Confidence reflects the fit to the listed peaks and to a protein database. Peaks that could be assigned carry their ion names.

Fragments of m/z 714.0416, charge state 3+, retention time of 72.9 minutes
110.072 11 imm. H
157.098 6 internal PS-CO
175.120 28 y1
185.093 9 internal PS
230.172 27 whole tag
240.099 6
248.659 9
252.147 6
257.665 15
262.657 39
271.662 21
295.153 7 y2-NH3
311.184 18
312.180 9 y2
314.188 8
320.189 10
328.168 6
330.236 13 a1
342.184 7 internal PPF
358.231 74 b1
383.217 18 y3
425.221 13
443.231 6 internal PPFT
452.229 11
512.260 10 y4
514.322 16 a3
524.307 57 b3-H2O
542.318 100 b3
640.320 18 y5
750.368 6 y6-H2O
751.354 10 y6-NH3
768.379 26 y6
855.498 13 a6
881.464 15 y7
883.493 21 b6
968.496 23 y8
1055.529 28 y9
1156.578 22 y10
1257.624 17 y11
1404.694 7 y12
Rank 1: (+229.16)-QPSPPFTTSSLQQEAHR, probability 0.99
Formula: C90[13C]4H147N26[15N]O30
Mass error: +5.5 ppm
Matched intensity: 79%
Protein's organism: Desulfitobacterium hafniense
Order taken from the database: P2-S3

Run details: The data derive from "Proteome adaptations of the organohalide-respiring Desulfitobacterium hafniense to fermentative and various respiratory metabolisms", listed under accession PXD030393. Sample organism: Desulfitobacterium hafniense DCB-2. Recorded for this sample: strain: DCB-2; material: cells; extract: OFF-Gel peptide fraction; fraction: 10. The digest was prepared with trypsin. Precursors were fragmented using HCD; instrument: Orbitrap Fusion Lumos.